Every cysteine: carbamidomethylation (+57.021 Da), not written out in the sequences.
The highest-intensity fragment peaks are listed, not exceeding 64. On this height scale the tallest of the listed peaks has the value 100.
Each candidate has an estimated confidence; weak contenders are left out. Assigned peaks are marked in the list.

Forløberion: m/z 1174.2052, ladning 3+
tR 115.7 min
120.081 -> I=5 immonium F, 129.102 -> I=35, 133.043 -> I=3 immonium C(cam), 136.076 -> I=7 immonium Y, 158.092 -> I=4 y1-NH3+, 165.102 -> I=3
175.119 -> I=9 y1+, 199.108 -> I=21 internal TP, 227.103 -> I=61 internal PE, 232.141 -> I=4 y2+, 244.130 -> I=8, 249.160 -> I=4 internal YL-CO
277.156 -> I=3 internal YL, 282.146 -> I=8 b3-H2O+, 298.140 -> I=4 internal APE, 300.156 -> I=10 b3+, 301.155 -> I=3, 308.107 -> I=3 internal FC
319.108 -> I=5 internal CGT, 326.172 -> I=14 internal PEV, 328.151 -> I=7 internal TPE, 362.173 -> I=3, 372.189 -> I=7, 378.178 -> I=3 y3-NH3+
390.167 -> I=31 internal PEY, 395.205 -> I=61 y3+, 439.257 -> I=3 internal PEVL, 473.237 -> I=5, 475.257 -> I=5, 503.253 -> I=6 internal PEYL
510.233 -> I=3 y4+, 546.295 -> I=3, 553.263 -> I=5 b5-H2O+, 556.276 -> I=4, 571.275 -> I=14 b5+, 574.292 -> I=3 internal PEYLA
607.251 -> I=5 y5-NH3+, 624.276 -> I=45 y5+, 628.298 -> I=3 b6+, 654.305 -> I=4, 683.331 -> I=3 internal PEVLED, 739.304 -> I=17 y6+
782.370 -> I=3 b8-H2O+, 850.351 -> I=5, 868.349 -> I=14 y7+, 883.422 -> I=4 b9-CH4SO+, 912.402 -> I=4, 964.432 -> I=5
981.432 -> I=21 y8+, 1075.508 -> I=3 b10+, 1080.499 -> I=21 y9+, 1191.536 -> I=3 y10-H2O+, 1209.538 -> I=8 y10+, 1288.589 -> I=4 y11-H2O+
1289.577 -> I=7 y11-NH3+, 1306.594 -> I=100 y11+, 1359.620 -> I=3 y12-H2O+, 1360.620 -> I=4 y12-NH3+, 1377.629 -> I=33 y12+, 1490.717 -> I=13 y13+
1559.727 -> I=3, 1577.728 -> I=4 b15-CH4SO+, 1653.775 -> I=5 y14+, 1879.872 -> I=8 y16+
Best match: EGIK[+27.9949]DGATM[+15.9949]KTFCGTPEYLAPEVLEDNDYGR (prob. 80%); [+27.9949]-EGIKDGATM[+15.9949]KTFCGTPEYLAPEVLEDNDYGR (prob. 5%); anything else (prob. 15%)
Source protein: RAC-alpha serine/threonine-protein kinase (AKT1, P31749); Taxon: Homo sapiens

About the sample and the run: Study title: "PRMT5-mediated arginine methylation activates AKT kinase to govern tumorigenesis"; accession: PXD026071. Sampled organism(s): Homo sapiens. Experimental condition: strain: HEK293T; material: cells; genotype: HA-AKT1 overexpression; time: 48 h post transfection; extract: HA immunoprecipitation, AKT1 gel band. The protein sample was treated with trypsin for digestion. The mass spectrometer used was Orbitrap Fusion Lumos, with HCD as the fragmentation method.